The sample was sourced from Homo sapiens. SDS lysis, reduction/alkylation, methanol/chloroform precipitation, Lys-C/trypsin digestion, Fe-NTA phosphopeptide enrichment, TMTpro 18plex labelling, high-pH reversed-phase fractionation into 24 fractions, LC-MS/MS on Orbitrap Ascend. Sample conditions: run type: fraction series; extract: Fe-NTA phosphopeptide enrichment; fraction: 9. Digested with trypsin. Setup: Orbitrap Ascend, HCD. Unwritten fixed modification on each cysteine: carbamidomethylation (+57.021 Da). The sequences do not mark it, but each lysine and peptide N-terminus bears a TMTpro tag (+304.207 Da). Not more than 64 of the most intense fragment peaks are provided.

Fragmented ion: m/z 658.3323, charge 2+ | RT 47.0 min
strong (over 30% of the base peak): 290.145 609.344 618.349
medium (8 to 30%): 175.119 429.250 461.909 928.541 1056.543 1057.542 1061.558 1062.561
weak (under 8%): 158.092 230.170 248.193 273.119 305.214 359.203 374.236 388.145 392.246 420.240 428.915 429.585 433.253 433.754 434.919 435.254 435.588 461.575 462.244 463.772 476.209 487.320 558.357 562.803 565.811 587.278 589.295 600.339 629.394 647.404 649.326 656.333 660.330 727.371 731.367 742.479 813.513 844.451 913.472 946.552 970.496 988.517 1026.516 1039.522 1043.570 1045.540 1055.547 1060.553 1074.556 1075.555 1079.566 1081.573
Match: S(ph)IAALADDR, 99%
Chemical formula: C46[13C]7H92N13[15N]2O21P; Theoretical neutral mass: 1314.6505 Da; Intensity explained: 55%; Bonds covered: 7 of 8; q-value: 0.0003; Taxon: Homo sapiens; Precursor neutral mass: 1314.650 Da; Order taken from the database: A6-D7
Fragment matches: 158.092 is y1-NH3; 175.119 is y1; 273.119 is y2-NH3; 290.145 is y2; 305.214 is tag ion; 388.145 is y3-NH3; 476.209 is y4; 487.320 is b2-H3PO4; 558.357 is b3-H3PO4; 589.295 is y5; 609.344 is precursor-H3PO4 2+; 629.394 is b4-H3PO4; 649.326 is precursor-H2O 2+; 656.333 is b3; 660.330 is y6; 727.371 is b4; 731.367 is y7; 742.479 is b5-H3PO4; 813.513 is b6-H3PO4; 844.451 is y8; 928.541 is b7-H3PO4; 1026.516 is b7; 1043.570 is b8-H3PO4